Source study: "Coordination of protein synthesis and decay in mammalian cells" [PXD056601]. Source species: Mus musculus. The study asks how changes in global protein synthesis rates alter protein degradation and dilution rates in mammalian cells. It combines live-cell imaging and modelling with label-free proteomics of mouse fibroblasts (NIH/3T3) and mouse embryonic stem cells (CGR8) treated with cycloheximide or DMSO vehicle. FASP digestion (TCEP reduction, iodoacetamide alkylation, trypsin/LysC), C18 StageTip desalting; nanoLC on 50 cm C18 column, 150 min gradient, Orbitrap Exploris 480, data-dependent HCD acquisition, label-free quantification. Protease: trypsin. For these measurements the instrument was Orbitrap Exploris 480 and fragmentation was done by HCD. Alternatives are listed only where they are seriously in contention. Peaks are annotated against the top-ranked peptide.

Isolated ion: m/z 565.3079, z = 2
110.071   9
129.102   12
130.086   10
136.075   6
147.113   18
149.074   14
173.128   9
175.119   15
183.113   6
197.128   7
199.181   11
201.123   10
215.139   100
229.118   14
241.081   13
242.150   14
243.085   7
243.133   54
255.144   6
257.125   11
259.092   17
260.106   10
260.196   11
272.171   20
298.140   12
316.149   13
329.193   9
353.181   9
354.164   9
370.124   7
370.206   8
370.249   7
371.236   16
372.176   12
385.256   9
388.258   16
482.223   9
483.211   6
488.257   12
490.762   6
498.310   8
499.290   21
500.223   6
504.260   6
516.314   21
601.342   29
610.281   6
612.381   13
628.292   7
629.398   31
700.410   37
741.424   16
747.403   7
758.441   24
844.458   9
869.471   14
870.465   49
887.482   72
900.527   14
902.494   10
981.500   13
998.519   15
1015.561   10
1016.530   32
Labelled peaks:
* 147.113 = y1 +K
* 260.196 = y2 +L
* 388.258 = y3 +Q
* 516.314 = y4 +Q
* 629.398 = y5 +L
* 758.441 = y6 +E
* 887.482 = y7 +E
* 1016.530 = y8 +E
* 243.133 = b2 +LE
* 372.176 = b3 +E
* 129.102 = y1-H2O
* 130.086 = y1-NH3
* 499.290 = y4-NH3
* 869.471 = y7-H2O
* 870.465 = y7-NH3
* 998.519 = y8-H2O
* 354.164 = b3-H2O
* 483.211 = b4-H2O
* 215.139 = a2
* 241.081 = internal EE-H2O
* 242.150 = internal LQ
* 257.125 = internal QQ
* 259.092 = internal EE
* 370.206 = internal LQQ
Candidate: LEEELQQLK 99%
Modified residues: none | Chemical formula: C49H84N12O18 | Calculated mass: 1128.6027 Da | Backbone bonds with an ion: 8 of 8 | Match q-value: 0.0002 | Organism: Mus musculus | Precursor neutral mass: 1128.601 Da | Residues the ladder does not order: none
Likely co-fragmented peptide: LDSIVIQQGR [z=2] - y1 175.119, b2 229.118, b3 316.149, y4 488.257, y5 601.342, y6 700.410, y8 900.527